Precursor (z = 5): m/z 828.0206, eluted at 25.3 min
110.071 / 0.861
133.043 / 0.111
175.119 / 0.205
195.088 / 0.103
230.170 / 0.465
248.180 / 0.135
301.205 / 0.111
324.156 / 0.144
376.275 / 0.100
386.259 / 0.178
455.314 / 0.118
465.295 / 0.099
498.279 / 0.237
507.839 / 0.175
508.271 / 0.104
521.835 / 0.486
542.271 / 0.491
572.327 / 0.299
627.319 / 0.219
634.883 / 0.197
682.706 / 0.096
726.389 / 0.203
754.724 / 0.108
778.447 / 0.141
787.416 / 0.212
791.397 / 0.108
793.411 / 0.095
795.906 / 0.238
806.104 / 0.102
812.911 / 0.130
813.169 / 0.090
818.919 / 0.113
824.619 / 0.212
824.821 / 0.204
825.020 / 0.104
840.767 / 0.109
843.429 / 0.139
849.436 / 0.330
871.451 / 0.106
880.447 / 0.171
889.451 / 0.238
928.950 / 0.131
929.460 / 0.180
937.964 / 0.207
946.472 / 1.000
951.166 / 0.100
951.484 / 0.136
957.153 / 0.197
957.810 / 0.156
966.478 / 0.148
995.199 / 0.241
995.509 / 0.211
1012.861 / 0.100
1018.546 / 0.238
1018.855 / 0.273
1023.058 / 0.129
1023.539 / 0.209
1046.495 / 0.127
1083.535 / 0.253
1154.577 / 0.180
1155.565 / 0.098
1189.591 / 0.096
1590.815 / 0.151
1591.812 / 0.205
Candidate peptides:
1) (tmt)-AVGDK(tmt)LP(ox)EC(cam)EADDGC(cam)PK(tmt)PPEIAHGYVEHSVR [tentative, 60%]
2) something unlisted [tentative, 40%]
Precursor neutral mass: 4135.067 Da
Peak assignments: H immonium at 110.071, C(cam) immonium at 133.043, y1 at 175.119, internal HG at 195.088, whole tag at 230.170, b1 at 301.205, internal PPE at 324.156, b5 2+ at 465.295, y4 at 498.279, b6 2+ at 521.835, y9 2+ at 542.271, b4 at 572.327, y5 at 627.319, y6 at 726.389, y18 3+ at 754.724, b10 2+ at 787.416, y14 2+ at 795.906, parent-NH3 5+ at 824.619, parent-NH3 5+ 13C at 824.821, parent-NH3 5+ 13C2 at 825.020, b17 3+ at 849.436, y7-H2O at 871.451, b12 2+ at 880.447, y7 at 889.451, b13-H2O 2+ at 928.950, y8-NH3 at 929.460, b13 2+ at 937.964, y8 at 946.472, b20 3+ at 957.153, b14 2+ at 966.478, y16 2+ at 1023.058, b15 2+ at 1046.495, y9 at 1083.535, y10 at 1154.577, y14 at 1590.815, y14 13C at 1591.812

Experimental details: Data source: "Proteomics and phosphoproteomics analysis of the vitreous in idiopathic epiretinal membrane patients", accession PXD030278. The sample material stems from Homo sapiens. The protease used was trypsin. Run on Orbitrap Exploris 480, fragmented with HCD.